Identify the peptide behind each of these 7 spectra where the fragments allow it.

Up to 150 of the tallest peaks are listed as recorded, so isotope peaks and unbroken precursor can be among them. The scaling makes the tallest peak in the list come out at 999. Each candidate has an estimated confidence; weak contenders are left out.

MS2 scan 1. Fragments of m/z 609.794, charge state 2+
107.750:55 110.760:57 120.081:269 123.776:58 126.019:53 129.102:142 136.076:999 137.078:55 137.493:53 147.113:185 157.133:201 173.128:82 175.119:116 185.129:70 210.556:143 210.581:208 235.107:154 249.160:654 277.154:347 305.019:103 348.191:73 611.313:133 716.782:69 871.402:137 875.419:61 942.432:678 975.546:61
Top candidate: LYAMESSVYR 90%
From protein: Probable acyl-CoA dehydrogenase (fadE, O32176)
Order taken from the database: L1-Y2, M4-Y9
Identified fragments: 175.119 = y1; 871.402 = y7; 942.432 = y8; 277.154 = b2; 348.191 = b3; 249.160 = a2; 235.107 = internal YA; 136.076 = Imm-Y; 137.078 = Imm-Y 13C

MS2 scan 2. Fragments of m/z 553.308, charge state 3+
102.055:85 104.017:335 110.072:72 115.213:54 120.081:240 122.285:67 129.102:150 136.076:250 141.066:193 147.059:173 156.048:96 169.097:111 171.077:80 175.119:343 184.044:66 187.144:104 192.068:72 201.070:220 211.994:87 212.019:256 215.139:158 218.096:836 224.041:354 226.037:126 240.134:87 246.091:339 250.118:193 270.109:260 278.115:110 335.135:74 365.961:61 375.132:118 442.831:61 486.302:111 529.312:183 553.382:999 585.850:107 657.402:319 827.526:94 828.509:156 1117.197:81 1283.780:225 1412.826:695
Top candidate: AC[+71.0371]ELLTSLNRPLTR 90%
From protein: 3-dehydroquinate synthase (aroB, P31102)
Identified fragments: 175.119 = y1; 486.302 = y4; 529.312 = y9 2+; 585.850 = y10 2+; 1283.780 = y11; 1412.826 = y12; 246.091 = b2; 375.132 = b3; 218.096 = a2; 102.055 = Imm-E

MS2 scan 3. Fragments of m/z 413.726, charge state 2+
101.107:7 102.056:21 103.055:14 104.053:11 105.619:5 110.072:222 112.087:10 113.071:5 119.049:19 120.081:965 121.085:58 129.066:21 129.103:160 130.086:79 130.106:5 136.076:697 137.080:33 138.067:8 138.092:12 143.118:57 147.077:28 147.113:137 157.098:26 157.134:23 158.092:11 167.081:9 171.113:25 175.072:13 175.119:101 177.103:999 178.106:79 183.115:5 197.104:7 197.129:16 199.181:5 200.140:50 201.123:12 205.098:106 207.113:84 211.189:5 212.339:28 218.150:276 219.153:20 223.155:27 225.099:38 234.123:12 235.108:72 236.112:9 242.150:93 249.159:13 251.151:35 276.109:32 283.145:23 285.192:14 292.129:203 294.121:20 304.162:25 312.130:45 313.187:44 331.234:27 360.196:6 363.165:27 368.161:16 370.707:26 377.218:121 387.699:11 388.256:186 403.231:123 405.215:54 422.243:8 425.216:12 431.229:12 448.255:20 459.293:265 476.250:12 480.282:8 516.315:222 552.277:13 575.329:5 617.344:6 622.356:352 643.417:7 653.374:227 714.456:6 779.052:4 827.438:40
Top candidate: GFYAGIAK 99%
From protein: Polyamine aminopropyltransferase (speE, P70998)
Order taken from the database: G1-F2
Identified fragments: 147.113 = y1; 218.150 = y2; 331.234 = y3; 388.256 = y4; 459.293 = y5; 622.356 = y6; 205.098 = b2; 368.161 = b3; 129.103 = y1-H2O; 130.086 = y1-NH3; 200.140 = y2-H2O; 201.123 = y2-NH3; 177.103 = a2; 405.215 = p-NH3 2+; 129.066 = internal AG; 143.118 = internal GI-CO; 171.113 = internal GI; 207.113 = internal YA-CO; 235.108 = internal YA; 242.150 = internal AGI; 292.129 = internal YAG; 313.187 = internal AGIA; 101.107 = Imm-K; 120.081 = Imm-F; 136.076 = Imm-Y; 121.085 = Imm-F 13C; 130.106 = y1-H2O 13C; 137.080 = Imm-Y 13C; 178.106 = a2 13C; 219.153 = y2 13C; 236.112 = internal YA 13C

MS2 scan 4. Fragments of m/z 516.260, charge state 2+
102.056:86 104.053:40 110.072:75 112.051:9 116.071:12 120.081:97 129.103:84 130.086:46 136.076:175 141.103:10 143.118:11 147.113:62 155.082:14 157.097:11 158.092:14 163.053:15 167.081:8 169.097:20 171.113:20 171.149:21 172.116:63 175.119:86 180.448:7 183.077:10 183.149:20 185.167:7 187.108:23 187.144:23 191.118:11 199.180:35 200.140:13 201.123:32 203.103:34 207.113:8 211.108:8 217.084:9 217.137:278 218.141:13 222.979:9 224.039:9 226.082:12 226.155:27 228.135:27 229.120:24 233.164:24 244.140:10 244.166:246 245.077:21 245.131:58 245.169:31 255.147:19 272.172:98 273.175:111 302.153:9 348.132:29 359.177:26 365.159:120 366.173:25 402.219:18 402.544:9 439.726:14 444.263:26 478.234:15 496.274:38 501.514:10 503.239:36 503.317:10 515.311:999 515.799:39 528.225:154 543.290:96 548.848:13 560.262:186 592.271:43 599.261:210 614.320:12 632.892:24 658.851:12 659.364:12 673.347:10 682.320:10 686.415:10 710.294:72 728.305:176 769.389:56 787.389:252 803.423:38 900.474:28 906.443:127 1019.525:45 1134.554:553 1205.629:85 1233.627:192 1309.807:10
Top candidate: MLGGIGPC[+71.0371]GR 90%
From protein: Stage 0 sporulation protein YaaT (yaaT, P37541)
Identified fragments: 175.119 = y1; 503.239 = y4; 560.262 = y5; 673.347 = y6; 787.389 = y8; 900.474 = y9; 245.131 = b2; 302.153 = b3; 359.177 = b4; 158.092 = y1-NH3; 217.137 = a2; 228.135 = internal LGG; 104.053 = Imm-M; 218.141 = a2 13C

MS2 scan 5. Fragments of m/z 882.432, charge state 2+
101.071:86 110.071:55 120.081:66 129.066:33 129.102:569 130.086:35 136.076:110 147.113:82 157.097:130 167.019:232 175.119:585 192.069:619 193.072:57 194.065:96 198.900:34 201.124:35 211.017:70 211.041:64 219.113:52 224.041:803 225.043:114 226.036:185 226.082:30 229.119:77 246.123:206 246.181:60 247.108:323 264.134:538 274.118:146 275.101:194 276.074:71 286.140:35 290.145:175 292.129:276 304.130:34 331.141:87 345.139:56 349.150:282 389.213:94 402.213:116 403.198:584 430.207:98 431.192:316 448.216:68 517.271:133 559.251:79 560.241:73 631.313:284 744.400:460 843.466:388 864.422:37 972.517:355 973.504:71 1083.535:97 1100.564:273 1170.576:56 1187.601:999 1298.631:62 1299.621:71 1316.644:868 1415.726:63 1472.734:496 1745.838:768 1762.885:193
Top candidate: QYGVESQEVLNQVDR 99%
From protein: Protein YukE (yukE, C0SP85)
Order taken from the database: Q1-Y2
Identified fragments: 175.119 = y1; 290.145 = y2; 389.213 = y3; 517.271 = y4; 631.313 = y5; 744.400 = y6; 843.466 = y7; 972.517 = y8; 1100.564 = y9; 1187.601 = y10; 1316.644 = y11; 1415.726 = y12; 1472.734 = y13; 292.129 = b2; 349.150 = b3; 448.216 = b4; 1083.535 = y9-NH3; 1170.576 = y10-NH3; 1298.631 = y11-H2O; 1299.621 = y11-NH3; 274.118 = b2-H2O; 275.101 = b2-NH3; 331.141 = b3-H2O; 430.207 = b4-H2O; 431.192 = b4-NH3; 559.251 = b5-H2O; 560.241 = b5-NH3; 101.071 = a1; 264.134 = a2; 129.102 = internal GV-CO; 157.097 = internal GV; 201.124 = internal VE-CO; 229.119 = internal VE; 286.140 = internal GVE; 345.139 = internal ESQ; 136.076 = Imm-Y

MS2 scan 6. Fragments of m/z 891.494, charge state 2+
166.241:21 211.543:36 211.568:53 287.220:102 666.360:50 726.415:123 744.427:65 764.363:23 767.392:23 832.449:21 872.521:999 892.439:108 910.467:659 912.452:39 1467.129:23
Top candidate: unknown

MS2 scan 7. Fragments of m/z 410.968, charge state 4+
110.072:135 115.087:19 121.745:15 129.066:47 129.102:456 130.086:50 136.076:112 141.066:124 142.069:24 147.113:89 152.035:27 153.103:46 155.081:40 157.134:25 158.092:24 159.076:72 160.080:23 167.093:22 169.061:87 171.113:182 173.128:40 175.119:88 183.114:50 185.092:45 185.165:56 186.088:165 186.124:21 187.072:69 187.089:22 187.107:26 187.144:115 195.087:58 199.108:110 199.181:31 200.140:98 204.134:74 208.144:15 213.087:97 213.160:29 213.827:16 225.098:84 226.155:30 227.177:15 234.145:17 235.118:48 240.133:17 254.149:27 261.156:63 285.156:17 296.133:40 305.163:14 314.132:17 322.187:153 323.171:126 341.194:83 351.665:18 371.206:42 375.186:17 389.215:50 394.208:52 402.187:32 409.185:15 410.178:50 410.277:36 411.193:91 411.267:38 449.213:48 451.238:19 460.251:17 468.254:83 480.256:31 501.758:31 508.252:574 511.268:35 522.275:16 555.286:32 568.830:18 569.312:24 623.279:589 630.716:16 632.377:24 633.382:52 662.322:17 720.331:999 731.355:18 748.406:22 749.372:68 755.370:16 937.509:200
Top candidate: QGVEIVVESTGFFTK 90%
From protein: Glyceraldehyde-3-phosphate dehydrogenase 1 (gapA, P09124)
Order taken from the database: Q1-G2, E4-E8, S9-T14
Identified fragments: 147.113 = y1; 394.208 = y7 2+; 186.088 = b2; 285.156 = b3; 129.102 = y1-H2O; 130.086 = y1-NH3; 169.061 = b2-NH3; 158.092 = a2; 187.089 = b2 13C

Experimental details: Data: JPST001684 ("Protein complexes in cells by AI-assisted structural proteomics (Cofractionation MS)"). Sampled organism(s): Bacillus subtilis subsp. subtilis str. 168. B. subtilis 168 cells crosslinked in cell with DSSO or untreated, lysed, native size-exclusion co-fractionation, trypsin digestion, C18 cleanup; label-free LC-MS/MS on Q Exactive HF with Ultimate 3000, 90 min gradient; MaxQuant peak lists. The proteins had been digested by trypsin.